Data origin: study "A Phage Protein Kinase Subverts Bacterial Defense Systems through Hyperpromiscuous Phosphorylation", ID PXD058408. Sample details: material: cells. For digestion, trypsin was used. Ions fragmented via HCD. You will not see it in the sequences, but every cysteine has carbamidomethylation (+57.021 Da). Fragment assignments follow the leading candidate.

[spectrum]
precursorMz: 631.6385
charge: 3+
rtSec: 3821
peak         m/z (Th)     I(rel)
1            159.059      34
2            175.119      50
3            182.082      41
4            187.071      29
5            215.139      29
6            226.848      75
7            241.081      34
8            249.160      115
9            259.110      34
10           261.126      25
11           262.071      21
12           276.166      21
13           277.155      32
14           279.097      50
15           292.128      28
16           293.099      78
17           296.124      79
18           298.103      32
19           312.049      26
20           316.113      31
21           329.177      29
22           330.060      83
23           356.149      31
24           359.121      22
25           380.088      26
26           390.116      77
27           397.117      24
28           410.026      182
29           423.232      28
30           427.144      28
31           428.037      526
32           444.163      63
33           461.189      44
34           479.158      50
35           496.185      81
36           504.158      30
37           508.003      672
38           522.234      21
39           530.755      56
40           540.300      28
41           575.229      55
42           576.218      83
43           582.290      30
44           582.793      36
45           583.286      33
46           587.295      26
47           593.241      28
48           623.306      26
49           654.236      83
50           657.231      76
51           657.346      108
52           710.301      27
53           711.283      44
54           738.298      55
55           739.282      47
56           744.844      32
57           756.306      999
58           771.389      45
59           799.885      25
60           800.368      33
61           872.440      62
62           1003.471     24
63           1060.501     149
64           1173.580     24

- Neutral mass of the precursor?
  1891.894 Da, where the mass equals 3 times (m/z − 1.00728).

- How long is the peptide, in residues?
  16 amino acid residues.

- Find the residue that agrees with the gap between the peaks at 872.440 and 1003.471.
  The gap equals 131.031 and corresponds to methionine (M), which has a residue mass of 131.040.

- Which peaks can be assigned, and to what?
  175.119 = y1+, 276.166 = y2+, 423.232 = y3+, 657.346 = y5+, 329.177 = y5++, 771.389 = y6+, 872.440 = y7+, 1003.471 = y8+, 1060.501 = y9+, 530.755 = y9++, 1173.580 = y10+, 587.295 = y10++, 744.844 = y13++, 277.155 = b2+, 522.234 = y9-NH3++, 800.368 = b14-H2O++, 249.160 = a2+

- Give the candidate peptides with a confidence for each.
  IYQGEEIGMTNPHFTR
Posterior probability: 99%

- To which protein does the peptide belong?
  Trehalose-6-phosphate hydrolase (treC, P28904), residues 360 to 375.

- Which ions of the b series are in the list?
  b2.

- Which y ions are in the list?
  y1, y2, y3, y5, y6, y7, y8, y9, y10 and y13.